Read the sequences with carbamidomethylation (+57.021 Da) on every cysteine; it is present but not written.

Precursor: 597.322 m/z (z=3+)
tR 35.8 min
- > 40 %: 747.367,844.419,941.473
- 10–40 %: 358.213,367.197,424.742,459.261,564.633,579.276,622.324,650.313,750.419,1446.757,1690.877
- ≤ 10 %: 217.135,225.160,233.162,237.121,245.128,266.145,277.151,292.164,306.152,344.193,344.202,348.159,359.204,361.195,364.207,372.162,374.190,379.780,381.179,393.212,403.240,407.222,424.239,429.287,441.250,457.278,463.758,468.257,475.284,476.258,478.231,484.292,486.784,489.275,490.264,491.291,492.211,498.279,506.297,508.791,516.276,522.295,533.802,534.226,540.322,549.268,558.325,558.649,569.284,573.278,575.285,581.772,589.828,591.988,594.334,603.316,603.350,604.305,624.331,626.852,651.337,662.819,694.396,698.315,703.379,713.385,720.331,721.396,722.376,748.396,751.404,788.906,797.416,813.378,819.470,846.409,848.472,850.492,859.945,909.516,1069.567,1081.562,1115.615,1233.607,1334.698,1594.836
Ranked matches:
1. VPFLTYKPPPAPDYGK (prob. 0.99)
PTMs: none; Matched intensity: 67%
Fragment ions: 941.47 [y9], 844.42 [y8], 747.37 [y7], 1690.88 [y15], 579.28 [y5], 1446.76 [y13], 750.42 [int. PFLTYK], 358.21 [int. PFL], 459.26 [int. PFLT], 622.32 [int. PFLTY], 650.31 [y6], 367.20 [y3], 292.16 [int. YK], 245.13 [int. PF], 429.29 [a4], 703.38 [b6-H2O], 1069.57 [y10], 575.29 [int. PPPAPD], 478.23 [int. PPAPD], 797.42 [y14²⁺], 457.28 [b4], 540.32 [b5-H2O], 344.19 [b3], 393.21 [int. TYK], 558.33 [b5], 374.19 [y7²⁺], 721.40 [b6], 490.26 [int. TYKP], 217.14 [int. PF-CO], 381.18 [int. PAPD], 788.91 [y14-NH3²⁺], 506.30 [int. LTYK], 522.30 [b9²⁺]

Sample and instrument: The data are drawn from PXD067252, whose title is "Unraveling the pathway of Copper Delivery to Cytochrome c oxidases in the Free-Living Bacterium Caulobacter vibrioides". The origin of the sample is Caulobacter vibrioides NA1000. Recorded for this sample: strain: NA1000; material: whole cells. enzyme=trypsin. The mass spectrometer was timsTOF Pro.